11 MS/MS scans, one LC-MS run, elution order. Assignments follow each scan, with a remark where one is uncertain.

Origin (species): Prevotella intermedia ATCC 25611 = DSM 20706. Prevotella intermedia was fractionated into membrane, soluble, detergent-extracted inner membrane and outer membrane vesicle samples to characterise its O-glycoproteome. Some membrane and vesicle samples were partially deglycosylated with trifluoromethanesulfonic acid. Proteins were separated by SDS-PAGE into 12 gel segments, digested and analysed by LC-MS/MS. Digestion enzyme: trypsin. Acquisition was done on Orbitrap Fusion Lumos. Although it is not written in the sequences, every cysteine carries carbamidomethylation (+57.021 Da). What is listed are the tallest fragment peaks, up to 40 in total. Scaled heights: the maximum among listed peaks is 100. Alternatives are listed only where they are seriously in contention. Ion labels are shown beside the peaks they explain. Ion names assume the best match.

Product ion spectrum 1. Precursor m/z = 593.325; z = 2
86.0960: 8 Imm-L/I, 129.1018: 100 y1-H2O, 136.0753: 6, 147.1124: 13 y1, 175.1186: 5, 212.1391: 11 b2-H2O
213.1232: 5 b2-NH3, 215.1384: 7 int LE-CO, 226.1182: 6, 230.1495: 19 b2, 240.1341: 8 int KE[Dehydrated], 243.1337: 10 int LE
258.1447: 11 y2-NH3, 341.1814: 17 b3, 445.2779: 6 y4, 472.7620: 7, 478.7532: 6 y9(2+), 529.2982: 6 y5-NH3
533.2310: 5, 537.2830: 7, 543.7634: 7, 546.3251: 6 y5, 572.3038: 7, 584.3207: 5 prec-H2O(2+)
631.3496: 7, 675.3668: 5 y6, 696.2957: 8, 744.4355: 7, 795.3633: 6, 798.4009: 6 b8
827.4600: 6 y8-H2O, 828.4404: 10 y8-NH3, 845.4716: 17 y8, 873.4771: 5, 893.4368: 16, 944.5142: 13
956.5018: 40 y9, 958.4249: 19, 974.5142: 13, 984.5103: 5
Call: TKE[Dehydrated]GLETGLQK, 80%
Neutral mass: 1184.635 Da

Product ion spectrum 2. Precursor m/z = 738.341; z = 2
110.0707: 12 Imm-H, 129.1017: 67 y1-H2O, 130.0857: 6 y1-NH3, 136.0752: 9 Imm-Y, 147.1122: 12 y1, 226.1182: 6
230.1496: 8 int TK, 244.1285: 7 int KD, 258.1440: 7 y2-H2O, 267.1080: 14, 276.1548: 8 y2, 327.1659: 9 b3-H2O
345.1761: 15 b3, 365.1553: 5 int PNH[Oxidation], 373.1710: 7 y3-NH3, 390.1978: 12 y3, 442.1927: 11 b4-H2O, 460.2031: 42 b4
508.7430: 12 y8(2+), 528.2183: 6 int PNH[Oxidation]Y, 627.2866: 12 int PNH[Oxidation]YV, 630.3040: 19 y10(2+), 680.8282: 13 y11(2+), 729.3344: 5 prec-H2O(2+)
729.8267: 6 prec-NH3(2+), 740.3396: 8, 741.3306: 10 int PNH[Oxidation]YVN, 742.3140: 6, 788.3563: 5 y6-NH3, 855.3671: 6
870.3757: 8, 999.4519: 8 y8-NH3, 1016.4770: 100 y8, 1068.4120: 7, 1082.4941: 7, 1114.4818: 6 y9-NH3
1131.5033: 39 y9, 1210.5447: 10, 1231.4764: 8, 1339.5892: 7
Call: DTKDPNH[Oxidation]YVNEK, 50%; or DTKDP[Oxidation]NHYVNEK, 25%
These differ only in where the modification sits.
Neutral mass: 1474.667 Da

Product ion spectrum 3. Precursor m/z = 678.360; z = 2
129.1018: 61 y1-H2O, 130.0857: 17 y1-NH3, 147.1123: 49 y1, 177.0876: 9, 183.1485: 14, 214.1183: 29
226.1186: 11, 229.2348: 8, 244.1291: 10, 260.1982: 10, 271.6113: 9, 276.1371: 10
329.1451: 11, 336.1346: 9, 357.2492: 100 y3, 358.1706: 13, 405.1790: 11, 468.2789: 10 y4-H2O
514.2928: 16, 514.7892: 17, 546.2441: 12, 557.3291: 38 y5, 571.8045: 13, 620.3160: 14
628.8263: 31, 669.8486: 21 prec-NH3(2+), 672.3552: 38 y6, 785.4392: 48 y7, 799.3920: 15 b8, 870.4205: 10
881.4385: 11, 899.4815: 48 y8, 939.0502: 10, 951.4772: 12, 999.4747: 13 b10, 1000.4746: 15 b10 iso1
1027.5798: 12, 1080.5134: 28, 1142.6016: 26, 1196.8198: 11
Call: INATGNIDAEIPK, 65%; or INATGNIDAEPIK, 10%
The peaks leave doubt about the order of one residue pair.
Neutral mass: 1354.705 Da

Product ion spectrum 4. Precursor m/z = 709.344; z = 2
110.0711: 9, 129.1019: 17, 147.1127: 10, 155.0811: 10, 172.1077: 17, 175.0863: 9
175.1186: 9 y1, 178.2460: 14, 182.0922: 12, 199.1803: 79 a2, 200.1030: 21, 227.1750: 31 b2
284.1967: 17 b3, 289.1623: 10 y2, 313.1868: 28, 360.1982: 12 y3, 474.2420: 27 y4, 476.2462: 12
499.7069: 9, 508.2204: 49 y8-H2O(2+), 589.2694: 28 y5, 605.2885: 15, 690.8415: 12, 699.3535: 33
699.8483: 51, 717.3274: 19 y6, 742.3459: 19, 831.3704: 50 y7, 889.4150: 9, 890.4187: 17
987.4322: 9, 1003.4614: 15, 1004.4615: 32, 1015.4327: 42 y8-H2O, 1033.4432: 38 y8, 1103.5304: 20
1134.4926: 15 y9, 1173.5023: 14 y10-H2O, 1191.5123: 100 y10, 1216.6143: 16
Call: LIGTW[Oxidation]NQDNANR, 90%
Neutral mass: 1416.673 Da

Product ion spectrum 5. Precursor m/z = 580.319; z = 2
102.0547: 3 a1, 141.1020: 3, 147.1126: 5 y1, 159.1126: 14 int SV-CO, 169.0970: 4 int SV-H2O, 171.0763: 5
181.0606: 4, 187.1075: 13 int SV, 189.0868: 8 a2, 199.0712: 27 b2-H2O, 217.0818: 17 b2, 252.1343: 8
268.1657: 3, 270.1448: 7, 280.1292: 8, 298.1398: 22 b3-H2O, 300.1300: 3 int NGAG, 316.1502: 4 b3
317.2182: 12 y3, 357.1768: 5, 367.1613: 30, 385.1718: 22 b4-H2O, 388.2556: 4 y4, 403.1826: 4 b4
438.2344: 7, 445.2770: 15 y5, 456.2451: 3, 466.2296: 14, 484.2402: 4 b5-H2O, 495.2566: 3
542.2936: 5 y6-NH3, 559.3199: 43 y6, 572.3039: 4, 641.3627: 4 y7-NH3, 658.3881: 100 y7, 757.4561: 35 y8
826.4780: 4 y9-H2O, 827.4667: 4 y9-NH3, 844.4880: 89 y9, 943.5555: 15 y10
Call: ESVSVVNGAGLK, 99%
Neutral mass: 1158.623 Da

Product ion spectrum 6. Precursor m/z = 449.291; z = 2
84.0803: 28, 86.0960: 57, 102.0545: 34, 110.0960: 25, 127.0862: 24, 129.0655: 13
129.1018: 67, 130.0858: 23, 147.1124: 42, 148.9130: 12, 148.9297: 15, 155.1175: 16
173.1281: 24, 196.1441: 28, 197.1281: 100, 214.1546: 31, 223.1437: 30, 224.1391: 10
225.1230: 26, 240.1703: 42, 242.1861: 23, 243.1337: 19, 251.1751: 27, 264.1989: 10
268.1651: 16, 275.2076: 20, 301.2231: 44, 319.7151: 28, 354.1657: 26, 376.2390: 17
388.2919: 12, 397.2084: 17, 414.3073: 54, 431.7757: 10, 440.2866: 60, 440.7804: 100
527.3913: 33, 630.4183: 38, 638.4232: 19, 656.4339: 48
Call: no peptide assigned
Neutral mass: 896.567 Da

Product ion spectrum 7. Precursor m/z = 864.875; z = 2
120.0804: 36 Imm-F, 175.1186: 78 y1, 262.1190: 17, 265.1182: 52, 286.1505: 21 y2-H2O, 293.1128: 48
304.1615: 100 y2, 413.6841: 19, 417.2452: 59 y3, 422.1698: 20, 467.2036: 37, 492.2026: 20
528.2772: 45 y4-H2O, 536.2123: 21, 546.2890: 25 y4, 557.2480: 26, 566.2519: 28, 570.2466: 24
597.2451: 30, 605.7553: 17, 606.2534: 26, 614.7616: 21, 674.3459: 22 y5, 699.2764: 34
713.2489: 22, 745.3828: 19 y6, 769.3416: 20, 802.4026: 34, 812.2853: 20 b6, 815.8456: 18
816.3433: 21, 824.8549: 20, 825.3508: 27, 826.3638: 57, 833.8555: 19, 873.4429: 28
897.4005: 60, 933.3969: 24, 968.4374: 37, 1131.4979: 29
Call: EYFNYAATAQEIER and an aluminium ion in place of three protons (+23.958 Da), position not fixed by the fragments, 90%
Neutral mass: 1727.735 Da

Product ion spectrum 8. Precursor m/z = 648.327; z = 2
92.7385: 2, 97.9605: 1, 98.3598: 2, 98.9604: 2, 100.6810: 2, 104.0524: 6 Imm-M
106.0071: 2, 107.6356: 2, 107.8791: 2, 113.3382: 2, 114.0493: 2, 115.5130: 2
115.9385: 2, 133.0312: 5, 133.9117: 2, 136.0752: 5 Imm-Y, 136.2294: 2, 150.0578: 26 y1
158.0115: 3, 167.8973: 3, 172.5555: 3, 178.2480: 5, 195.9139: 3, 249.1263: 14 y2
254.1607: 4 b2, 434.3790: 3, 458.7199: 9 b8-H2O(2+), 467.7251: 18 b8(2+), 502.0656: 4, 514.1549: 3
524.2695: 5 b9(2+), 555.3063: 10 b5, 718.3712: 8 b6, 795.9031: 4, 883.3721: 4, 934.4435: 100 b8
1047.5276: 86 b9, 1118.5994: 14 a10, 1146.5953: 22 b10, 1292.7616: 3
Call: RPGLMYTDLVM, 99%
Neutral mass: 1294.639 Da

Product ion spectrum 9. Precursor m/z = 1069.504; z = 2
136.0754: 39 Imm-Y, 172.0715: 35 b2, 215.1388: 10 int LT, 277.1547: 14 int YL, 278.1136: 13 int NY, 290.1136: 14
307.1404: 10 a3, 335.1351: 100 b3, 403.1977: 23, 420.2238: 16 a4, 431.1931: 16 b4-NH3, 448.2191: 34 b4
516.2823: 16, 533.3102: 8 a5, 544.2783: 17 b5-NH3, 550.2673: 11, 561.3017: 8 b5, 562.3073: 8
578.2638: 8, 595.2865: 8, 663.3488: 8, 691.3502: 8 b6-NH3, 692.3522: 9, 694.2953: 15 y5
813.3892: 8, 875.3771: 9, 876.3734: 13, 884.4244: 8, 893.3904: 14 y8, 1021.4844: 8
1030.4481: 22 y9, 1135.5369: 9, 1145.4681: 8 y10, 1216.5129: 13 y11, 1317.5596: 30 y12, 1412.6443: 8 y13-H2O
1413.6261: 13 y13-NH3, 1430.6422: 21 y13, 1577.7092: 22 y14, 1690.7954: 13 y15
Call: GNYLLFLTADHGAAHNYNF, 98%
Neutral mass: 2136.993 Da

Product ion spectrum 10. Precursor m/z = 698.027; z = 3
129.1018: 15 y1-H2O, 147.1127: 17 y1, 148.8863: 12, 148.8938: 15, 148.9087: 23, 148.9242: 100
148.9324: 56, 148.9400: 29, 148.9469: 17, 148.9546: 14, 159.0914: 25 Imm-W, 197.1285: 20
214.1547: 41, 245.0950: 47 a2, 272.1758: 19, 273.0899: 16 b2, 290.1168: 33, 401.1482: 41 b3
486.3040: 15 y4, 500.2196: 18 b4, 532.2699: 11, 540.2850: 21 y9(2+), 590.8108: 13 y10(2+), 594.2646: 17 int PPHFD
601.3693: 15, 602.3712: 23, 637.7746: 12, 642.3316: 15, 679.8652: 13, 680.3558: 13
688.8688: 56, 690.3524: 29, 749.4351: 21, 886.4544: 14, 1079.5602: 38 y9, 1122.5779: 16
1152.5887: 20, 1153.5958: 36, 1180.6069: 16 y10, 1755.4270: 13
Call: [Delta:H(2)C(2)]-DMQVWIITPPHFDPNKK, 30%
Neutral mass: 2091.059 Da

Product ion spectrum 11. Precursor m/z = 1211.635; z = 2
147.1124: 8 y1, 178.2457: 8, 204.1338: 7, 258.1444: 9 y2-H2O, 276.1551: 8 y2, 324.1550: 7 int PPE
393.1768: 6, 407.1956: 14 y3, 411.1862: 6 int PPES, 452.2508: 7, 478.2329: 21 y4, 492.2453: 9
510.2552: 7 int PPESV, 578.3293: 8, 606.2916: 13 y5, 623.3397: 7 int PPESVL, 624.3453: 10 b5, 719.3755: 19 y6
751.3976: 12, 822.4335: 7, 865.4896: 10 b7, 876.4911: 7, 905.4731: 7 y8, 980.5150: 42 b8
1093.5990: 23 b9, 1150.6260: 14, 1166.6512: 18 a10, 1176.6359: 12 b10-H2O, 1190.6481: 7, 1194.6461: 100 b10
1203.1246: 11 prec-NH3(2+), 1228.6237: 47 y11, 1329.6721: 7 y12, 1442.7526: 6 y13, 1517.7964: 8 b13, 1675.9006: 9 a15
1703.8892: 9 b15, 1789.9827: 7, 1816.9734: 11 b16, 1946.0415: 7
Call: [Delta:H(2)C(2)]-VNRVELQDITPPESVLQAMEK, 65%
Neutral mass: 2421.255 Da